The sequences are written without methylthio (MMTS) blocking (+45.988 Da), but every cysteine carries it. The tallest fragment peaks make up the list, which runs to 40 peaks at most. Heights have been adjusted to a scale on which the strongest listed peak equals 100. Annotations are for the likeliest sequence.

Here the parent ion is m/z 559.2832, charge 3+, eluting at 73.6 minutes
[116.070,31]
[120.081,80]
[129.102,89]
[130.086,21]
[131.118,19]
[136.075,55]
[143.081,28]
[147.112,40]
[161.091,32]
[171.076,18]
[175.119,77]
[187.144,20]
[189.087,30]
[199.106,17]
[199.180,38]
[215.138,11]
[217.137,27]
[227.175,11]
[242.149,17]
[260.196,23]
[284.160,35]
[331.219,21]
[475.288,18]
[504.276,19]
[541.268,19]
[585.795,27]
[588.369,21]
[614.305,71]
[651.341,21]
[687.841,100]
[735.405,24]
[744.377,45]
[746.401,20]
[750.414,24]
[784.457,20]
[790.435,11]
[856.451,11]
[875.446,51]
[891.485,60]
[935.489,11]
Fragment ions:
175.119: y1 +R
331.219: y2 +R
585.795: y9++
614.305: y10++ +G
687.841: y11++ +F
744.377: y12++ +L
189.087: b2 +ST
171.076: b2-H2O
284.160: b3-H2O
161.091: a2
187.144: internal TL-CO
215.138: internal TL
120.081: imm. F
Potential peptides:
1. STLFGHLETTEERR (prob. 0.90)
Modified residues: none
Elemental formula: C71H114N22O25
Monoisotopic mass: 1674.8325 Da
Mass error: -2.8 ppm
Backbone bonds with an ion: 6 of 13
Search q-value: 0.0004
Source protein: Translation initiation factor eIF2B subunit delta (GCD2, P12754)
Observed mass: 1674.828 Da
Residues whose order the peaks leave open: S1-T2, H6-E12

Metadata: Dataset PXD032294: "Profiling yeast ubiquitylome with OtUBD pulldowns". Origin (species): Saccharomyces cerevisiae. Protease used: trypsin. The peptides were measured on Q Exactive.